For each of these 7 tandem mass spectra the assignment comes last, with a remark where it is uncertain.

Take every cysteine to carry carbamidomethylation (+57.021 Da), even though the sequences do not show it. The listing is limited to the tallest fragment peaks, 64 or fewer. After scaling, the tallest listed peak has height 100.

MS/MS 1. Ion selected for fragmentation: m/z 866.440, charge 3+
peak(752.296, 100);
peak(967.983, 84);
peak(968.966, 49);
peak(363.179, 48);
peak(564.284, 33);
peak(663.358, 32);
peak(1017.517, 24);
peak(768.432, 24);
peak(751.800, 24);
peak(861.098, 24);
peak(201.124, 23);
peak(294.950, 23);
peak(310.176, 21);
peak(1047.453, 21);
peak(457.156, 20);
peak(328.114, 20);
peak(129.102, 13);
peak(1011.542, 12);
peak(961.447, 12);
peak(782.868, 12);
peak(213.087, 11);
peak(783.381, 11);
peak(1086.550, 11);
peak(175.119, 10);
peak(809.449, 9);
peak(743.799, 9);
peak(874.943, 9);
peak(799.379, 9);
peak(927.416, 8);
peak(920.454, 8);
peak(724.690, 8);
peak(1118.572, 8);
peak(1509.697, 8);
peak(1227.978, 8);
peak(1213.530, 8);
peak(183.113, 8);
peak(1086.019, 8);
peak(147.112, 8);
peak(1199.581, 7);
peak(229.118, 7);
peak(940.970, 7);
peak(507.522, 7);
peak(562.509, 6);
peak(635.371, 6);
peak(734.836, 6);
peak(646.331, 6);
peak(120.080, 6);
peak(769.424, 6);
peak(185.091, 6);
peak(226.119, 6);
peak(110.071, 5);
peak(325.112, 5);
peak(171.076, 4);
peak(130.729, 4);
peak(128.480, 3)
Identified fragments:
ion	m/z
imm H	110.071
y1	175.119
y3	363.179
b5	564.284
b6-17	646.331
b6	663.358
y15^2	874.943
b9	920.454
y17^2	967.983
y18^2	1017.517
Proposed peptide: ALQNHVGEALPPEMVTRLYDGMR (probable)

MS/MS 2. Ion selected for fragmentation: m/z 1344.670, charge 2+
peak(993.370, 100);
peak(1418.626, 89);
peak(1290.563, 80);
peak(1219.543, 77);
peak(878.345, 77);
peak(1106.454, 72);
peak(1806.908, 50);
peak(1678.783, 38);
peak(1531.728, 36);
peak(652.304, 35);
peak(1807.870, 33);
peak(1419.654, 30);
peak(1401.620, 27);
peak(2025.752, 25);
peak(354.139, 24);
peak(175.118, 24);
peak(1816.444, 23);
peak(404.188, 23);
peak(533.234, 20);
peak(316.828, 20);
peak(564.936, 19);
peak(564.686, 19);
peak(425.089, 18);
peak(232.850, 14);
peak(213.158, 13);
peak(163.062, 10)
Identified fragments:
ion	m/z
y1	175.118
b2	213.158
y3	404.188
y4	533.234
y7	878.345
y8	993.370
y9	1106.454
y10	1219.543
y11	1290.563
y12-17	1401.620
y12	1418.626
y13	1531.728
y14	1678.783
Proposed peptide: LVQGGGAANLQFIQALLDSEEENDR as its M+1 isotope (probable)

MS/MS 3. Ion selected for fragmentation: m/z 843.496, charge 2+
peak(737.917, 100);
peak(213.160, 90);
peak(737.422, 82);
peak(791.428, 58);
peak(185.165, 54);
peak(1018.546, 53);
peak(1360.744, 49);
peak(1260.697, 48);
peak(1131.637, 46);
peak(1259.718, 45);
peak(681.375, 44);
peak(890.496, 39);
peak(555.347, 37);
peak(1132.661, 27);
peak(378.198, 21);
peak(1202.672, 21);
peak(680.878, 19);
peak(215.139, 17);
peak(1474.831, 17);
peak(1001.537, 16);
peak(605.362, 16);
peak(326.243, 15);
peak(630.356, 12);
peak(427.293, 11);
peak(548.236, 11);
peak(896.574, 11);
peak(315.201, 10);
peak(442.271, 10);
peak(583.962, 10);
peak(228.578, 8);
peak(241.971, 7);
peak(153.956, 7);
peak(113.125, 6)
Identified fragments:
ion	m/z
a2	185.165
b2	213.160
internal LT	215.139
internal KVS	315.201
b3	326.243
y4	378.198
b4	427.293
b6	555.347
y6	605.362
y13^2	630.356
y14^2	680.878
y15^2	737.422
y15^2 isotope	737.917
y8	791.428
y9	890.496
y10-17	1001.537
y10	1018.546
y11	1131.637
y12	1202.672
y14	1360.744
Proposed peptide: LVLTGAIQVADKVSSGK (secure)

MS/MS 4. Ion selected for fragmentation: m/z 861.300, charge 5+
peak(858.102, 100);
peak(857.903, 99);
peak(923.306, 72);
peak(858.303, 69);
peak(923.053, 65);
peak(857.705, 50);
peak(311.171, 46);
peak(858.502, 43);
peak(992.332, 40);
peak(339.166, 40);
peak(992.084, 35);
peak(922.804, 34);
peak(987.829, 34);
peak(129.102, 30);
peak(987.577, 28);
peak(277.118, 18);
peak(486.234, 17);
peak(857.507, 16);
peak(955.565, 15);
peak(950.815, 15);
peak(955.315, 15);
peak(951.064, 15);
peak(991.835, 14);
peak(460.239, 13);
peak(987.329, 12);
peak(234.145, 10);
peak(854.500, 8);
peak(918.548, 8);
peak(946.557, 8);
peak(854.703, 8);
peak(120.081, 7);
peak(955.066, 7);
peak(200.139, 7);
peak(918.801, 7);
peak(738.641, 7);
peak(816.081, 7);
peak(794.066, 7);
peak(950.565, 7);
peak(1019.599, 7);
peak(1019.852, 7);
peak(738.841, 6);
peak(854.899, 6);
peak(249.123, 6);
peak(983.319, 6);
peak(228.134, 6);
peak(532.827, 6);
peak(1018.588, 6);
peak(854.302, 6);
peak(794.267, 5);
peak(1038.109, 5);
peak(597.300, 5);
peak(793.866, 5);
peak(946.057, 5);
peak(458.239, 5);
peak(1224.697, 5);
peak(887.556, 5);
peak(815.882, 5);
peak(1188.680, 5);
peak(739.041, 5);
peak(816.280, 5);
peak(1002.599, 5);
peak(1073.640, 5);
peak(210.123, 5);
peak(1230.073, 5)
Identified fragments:
ion	m/z
imm F	120.081
y1-18	129.102
internal AGV	228.134
y2	234.145
a4	311.171
b4	339.166
a5	458.239
y4	460.239
b5	486.234
y9^2	532.827
y5	597.300
precursor-18^5	857.705
precursor-17^5	857.903
precursor-17^5 isotope	858.102
precursor-17^5 2nd isotope	858.303
precursor-17^5 3rd isotope	858.502
y16^2	946.057
y16^2 isotope	946.557
y17^2	1002.599
y18^2	1038.109
y19^2	1073.640
y21^2	1188.680
y33^3	1230.073
Proposed peptide: (-17.03)-QAGVFEPTIVKVKSLKFATEAAITILRIDDLIKLHPESK (probable)

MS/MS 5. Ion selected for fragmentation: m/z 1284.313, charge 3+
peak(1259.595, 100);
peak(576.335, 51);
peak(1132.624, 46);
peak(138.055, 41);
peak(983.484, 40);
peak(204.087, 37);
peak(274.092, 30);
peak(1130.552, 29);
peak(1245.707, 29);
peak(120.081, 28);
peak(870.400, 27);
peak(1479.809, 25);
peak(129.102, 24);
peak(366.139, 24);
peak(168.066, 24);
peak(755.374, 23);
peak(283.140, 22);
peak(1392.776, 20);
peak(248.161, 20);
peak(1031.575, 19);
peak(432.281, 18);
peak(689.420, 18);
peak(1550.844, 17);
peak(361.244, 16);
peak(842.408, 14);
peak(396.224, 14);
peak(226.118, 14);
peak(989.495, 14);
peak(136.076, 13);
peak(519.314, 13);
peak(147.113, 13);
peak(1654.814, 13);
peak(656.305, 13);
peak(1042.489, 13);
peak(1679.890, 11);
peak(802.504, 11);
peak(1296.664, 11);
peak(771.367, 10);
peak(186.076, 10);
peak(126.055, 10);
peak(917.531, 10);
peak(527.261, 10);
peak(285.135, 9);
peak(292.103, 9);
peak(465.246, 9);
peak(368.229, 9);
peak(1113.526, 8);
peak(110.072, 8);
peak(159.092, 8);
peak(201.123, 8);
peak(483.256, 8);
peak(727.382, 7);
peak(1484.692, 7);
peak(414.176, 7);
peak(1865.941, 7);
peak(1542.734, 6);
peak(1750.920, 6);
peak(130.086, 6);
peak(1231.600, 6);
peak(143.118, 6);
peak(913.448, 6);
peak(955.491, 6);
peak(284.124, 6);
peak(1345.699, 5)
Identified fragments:
ion	m/z
imm H	110.072
imm F	120.081
y1-18	129.102
y1-17	130.086
y1	147.113
internal IS	201.123
internal PQ	226.118
y2	248.161
internal PQG	283.140
b2	285.135
y3	361.244
internal PQGI	396.224
b3	414.176
y4	432.281
internal PQGIS	483.256
y5	519.314
b4	527.261
y6	576.335
b5	656.305
y7	689.420
a6	727.382
b6	755.374
b13^2	771.367
y8	802.504
a7	842.408
b7	870.400
y9	917.531
a8	955.491
b8	983.484
y10	1031.575
b18-17^2	1042.489
b9	1130.552
y11	1132.624
a10	1231.600
y12	1245.707
b10	1259.595
y25^2	1296.664
y13	1392.776
y14	1479.809
y15	1550.844
b14	1654.814
y16	1679.890
y17	1750.920
y18	1865.941
Proposed peptide: HFEIEVDIFEPQGISMLDAEASFITNDLLGSALTK (secure)

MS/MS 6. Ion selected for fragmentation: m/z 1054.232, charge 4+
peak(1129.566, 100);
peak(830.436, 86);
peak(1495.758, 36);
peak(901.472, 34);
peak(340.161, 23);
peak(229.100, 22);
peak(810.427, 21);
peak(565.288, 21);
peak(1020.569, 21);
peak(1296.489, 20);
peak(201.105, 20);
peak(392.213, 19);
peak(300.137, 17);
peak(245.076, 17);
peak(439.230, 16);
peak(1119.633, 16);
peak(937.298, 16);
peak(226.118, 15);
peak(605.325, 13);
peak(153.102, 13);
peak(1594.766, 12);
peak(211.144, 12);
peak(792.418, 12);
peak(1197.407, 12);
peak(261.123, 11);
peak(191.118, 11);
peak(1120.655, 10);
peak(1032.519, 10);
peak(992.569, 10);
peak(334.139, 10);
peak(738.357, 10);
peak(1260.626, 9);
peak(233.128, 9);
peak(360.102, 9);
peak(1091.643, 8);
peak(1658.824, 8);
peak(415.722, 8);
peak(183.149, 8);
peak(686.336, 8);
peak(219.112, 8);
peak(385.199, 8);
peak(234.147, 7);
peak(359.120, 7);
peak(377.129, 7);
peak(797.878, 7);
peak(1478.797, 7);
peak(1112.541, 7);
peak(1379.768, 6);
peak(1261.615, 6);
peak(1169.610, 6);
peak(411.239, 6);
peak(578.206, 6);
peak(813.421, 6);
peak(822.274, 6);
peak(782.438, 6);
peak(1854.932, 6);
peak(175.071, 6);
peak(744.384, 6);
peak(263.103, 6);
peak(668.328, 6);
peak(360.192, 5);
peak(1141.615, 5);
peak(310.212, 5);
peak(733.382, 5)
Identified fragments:
ion	m/z
internal SS	175.071
internal PL-28	183.149
a2	191.118
b2-18	201.105
internal PL	211.144
b2	219.112
internal PQ	226.118
internal PM	229.100
internal PY-28	233.128
y2	234.147
internal DE	245.076
internal PY	261.123
internal FD	263.103
internal PMA	300.137
internal PLV	310.212
b3	334.139
internal PQN	340.161
internal DED	360.102
internal PYV	360.192
internal SSSD	377.129
internal PMR	385.199
y4	392.213
y8^2	415.722
internal PQNV	439.230
y11^2	565.288
b5	578.206
y6	605.325
y7	733.382
internal PYVPMR	744.384
b7	822.274
y8	830.436
y9	901.472
b8	937.298
y10	1032.519
y11-17	1112.541
y11	1129.566
b11	1296.489
Proposed peptide: AFDEDEDDPYVPMRPGVATPLVSSSDYMPMAPQNVSASK (probable)

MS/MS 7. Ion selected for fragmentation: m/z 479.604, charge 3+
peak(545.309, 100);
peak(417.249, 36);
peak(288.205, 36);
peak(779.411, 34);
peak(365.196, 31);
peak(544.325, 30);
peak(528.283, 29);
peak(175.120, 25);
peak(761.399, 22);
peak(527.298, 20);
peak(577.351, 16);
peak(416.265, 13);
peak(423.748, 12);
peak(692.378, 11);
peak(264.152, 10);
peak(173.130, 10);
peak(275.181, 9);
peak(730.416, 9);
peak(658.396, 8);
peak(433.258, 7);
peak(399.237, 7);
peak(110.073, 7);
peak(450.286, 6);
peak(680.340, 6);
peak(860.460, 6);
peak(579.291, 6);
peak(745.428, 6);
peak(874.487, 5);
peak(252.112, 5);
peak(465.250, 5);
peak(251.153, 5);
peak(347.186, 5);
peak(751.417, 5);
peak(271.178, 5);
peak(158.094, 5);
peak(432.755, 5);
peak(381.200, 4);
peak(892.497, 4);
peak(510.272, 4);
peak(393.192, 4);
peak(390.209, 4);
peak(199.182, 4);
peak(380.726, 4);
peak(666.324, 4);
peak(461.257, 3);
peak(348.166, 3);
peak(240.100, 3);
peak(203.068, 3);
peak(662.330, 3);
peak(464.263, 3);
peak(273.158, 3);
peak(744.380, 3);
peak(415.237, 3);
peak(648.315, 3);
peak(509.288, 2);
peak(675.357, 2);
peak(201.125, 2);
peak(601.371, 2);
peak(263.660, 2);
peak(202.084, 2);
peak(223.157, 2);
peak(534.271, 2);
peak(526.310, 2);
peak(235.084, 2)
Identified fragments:
ion	m/z
imm H	110.073
y1-17	158.094
internal SL-28	173.130
y1	175.120
internal SL	201.125
internal DS	203.068
internal HL-28	223.157
internal HL	251.153
internal NH	252.112
y2-17	271.178
y4^2	273.158
y2	288.205
b3-18	347.186
b3-17	348.166
b3	365.196
b7-18^2	381.200
b7^2	390.209
y3-18	399.237
y3	417.249
b4-17	461.257
internal NHLV	464.263
internal HLVD	465.250
y4-18	527.298
y4-17	528.283
y4	545.309
b5	577.351
y5	658.396
b6-17	675.357
b6	692.378
y6	745.428
a7	751.417
b7-18	761.399
b7	779.411
y7	860.460
b8-18	874.487
b8	892.497
Proposed peptide: LNHLVDSLQQ(+0.98)LR (favoured) / LNHLVDSLQ(+0.98)QLR (outside chance)

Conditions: Sample from Homo sapiens. The protease here was trypsin. Method used for fragmentation: HCD.